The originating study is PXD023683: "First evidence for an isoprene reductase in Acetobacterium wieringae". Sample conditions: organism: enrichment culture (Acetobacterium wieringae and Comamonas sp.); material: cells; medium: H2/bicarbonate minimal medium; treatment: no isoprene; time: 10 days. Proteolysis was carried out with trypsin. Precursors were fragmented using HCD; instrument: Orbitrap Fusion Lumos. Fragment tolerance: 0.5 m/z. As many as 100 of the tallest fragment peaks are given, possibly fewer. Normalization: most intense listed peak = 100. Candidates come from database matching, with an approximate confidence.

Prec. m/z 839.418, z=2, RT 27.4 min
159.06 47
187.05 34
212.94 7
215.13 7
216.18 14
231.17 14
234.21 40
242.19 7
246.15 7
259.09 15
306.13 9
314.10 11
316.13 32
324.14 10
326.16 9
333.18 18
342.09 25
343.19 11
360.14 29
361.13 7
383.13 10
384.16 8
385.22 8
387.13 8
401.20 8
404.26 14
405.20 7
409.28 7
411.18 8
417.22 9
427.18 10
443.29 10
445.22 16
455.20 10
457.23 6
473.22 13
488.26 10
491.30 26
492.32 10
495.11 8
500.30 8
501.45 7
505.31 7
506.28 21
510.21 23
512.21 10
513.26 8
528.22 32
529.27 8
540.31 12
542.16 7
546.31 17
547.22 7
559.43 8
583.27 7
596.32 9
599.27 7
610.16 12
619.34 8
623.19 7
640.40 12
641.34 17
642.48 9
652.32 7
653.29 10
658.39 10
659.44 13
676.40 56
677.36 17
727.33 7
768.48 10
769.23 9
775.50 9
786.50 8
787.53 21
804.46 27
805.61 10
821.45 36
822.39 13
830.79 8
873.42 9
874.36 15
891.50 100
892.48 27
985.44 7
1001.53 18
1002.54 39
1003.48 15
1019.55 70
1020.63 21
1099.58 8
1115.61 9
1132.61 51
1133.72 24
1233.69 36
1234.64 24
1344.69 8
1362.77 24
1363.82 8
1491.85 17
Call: SVEETLQSQGQSAVSK (99%)
Molecular formula: C68H116N20O29; Explained intensity: 63%; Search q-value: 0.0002; Order not fixed by the main ion series: S1-V2, S15-K16
Explained peaks: a2 (159.06), b2 (187.05), y2-18 (216.18), y2 (234.21), b3 (316.13), y3 (333.18), y4 (404.26), a4 (417.22), b4-18 (427.18), b4 (445.22), y5 (491.30), y5 isotope (492.32), y10(2+) (510.21), b5-18 (528.22), b5 (546.31), b5 isotope (547.22), y6 (619.34), b6-18 (641.34), b6-18 isotope (642.48), y7-18 (658.39), b6 (659.44), y7 (676.40), y7 isotope (677.36), y8 (804.46), y8 isotope (805.61), b8 (874.36), y9 (891.50), y9 isotope (892.48), b9-17 (985.44), y10-18 (1001.53), b9 (1002.54), b9 isotope (1003.48), y10 (1019.55), y10 isotope (1020.63), y11-17 (1115.61), y11 (1132.61), y11 isotope (1133.72), y12 (1233.69), y12 isotope (1234.64), y13-18 (1344.69), y13 (1362.77), y13 isotope (1363.82), y14 (1491.85)